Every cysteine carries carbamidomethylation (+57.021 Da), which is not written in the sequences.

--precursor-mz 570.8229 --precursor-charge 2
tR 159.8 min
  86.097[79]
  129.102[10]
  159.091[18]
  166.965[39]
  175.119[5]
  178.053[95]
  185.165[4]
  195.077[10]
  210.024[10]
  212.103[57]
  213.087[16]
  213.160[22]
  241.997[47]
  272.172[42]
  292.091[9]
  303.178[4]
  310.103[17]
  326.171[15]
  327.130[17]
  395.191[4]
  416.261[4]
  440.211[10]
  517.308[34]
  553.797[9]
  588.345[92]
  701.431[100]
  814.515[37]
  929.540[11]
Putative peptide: NPDILATIAGR
Match probability: 99%
Elemental formula: C49H85N15O16; Precursor mass error: +1.2 ppm; Matched intensity: 62%; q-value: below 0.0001; Order not fixed by the main ion series: N1-P2, A9-G10
Interpreted peaks: L/I immonium 86.097; y1 175.119; b2-NH3 195.077; b2 212.103; int PD 213.087; y3 303.178; b3-NH3 310.103; int PDI 326.171; b3 327.130; y4 416.261; b4 440.211; y5 517.308; y6 588.345; y7 701.431; y8 814.515; y9 929.540

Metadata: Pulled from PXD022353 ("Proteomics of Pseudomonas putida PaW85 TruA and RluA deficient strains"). The origin of the sample is Pseudomonas putida KT2440. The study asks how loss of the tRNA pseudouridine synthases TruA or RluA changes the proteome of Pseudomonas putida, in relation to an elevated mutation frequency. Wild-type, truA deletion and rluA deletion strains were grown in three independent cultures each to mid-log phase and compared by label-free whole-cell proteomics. Sample details: strain: PaW85 (KT2440 isogenic); material: whole cells; genotype: rluA deletion; medium: M9 glucose + casamino acids; time: mid-log phase. Digestion of the proteins employed trypsin. What were the spectra measured on? LTQ Orbitrap XL.